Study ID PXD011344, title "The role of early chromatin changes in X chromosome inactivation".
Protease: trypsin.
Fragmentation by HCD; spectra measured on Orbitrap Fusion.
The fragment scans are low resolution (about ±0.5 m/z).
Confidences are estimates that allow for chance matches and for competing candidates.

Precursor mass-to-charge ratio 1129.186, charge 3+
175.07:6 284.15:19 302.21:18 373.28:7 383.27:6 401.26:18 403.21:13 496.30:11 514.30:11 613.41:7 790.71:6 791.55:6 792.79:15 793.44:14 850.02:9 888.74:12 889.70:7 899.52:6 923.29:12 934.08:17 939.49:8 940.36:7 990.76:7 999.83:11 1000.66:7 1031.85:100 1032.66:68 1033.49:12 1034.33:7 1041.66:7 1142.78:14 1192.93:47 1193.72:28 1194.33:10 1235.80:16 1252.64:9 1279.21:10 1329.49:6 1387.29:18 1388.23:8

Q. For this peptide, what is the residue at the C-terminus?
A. R, arginine.

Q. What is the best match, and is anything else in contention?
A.
- TSLVLVDTSSVSDTNPANPENESEGQSSHPMR: 99%

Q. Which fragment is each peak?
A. y1 = 175.07; y3 = 403.21; y8 = 899.52; y14++ = 792.79; y15++ = 850.02; y17++ = 934.08; y18++ = 990.76; y19++ = 1041.66; y21++ = 1142.78; y23++ = 1235.80; y24++ = 1279.21; y25++ = 1329.49; y26++ = 1387.29; b3 = 302.21; b4 = 401.26; b5 = 514.30; b6 = 613.41; b3-H2O = 284.15; b4-H2O = 383.27; b5-H2O = 496.30; a4 = 373.28

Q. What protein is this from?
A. Shugoshin 2A (Sgo2a, Q7TSY8), residues 1112 to 1143.

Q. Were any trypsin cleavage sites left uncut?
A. It has none.